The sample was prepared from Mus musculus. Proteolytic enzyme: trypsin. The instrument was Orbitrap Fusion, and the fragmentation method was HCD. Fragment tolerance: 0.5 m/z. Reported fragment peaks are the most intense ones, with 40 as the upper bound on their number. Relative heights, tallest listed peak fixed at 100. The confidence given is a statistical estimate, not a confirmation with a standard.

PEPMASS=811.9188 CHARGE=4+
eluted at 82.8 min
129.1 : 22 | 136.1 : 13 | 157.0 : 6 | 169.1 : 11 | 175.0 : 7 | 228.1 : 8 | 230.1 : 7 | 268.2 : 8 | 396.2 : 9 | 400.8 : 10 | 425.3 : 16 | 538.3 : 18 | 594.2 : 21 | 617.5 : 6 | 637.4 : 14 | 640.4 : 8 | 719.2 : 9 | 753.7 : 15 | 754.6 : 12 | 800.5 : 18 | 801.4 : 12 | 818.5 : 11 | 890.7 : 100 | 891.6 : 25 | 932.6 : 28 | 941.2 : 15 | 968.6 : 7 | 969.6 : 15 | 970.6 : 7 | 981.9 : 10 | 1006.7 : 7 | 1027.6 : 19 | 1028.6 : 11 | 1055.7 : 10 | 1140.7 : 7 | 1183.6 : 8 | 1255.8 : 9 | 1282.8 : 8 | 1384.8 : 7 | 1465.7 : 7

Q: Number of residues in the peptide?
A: Its length is 29 residues.

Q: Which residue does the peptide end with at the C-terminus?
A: It is arginine (R).

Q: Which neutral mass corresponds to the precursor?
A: The value is 3243.646 Da, the product of (m/z − 1.00728) and 4.

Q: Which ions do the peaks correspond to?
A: 175.0 -> y1 +R, 425.3 -> y3 +HL, 538.3 -> y4 +I, 637.4 -> y5 +V, 800.5 -> y6 +Y, 400.8 -> y6^2+, 1027.6 -> y9 +GGI, 1140.7 -> y10 +L, 1255.8 -> y11 +D, 1384.8 -> y12 +E, 890.7 -> y16^2+, 594.2 -> y16^3+, 941.2 -> y17^2+ +T, 228.1 -> b2 +VK, 617.5 -> b11^2+, 1465.7 -> b13 +MT, 157.0 -> y1-18, 268.2 -> b3-17, 136.1 -> Imm-Y, 801.4 -> y6 isotope, 1028.6 -> y9 isotope

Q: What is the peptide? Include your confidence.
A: VKGPIMSQYDNMTPAVQEDLGGIYVIHLR
Estimated probability: 98%
Alternative assignments: -

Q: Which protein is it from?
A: Rho GTPase-activating protein 32 (Arhgap32, Q811P8), residues 1768 to 1796.

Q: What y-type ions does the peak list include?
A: y1, y3, y4, y5, y6, y9, y10, y11, y12, y16 and y17.

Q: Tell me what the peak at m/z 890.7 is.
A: Identity of m/z 890.7: y16^2+ - the last 16 residues (PAVQEDLGGIYVIHLR), charge 2+.

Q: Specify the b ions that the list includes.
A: b2, b11 and b13.